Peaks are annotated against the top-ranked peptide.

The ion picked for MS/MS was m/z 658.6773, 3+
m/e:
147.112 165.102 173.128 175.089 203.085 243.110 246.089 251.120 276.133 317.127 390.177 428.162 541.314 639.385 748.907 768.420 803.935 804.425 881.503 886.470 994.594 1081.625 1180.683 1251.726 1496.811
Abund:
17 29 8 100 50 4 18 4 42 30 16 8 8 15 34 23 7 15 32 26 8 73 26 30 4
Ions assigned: y1 (147.112), a2 (175.089), b2 (203.085), int. QN (243.110), int. NM (246.089), int. FQ (276.133), int. NMA (317.127), int. FQN (390.177), y9²⁺ (541.314), y5 (639.385), y13²⁺ (748.907), y6 (768.420), y14-H2O²⁺ (803.935), y14-NH3²⁺ (804.425), y7 (881.503), y15²⁺ (886.470), y8 (994.594), y9 (1081.625), y10 (1180.683), y11 (1251.726), y13 (1496.811)
Interpretation: AMFQNMAVSLIEHELIK
Confidence: high
Competing matches: -
Calculated monoisotopic mass: 1973.0114 Da
Mass error: -0.7 ppm
Explained intensity: 92%
Taxon: Pseudomonas putida
Stretches of unproven order: A1-M2, F3-Q4, N5-M6, H13-I16

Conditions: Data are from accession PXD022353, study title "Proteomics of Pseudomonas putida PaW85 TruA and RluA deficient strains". Sample from Pseudomonas putida KT2440. Sample conditions: strain: PaW85 (KT2440 isogenic); material: whole cells; genotype: rluA deletion; medium: M9 glucose + casamino acids; time: mid-log phase. Proteolysis: trypsin. The instrument was LTQ Orbitrap XL.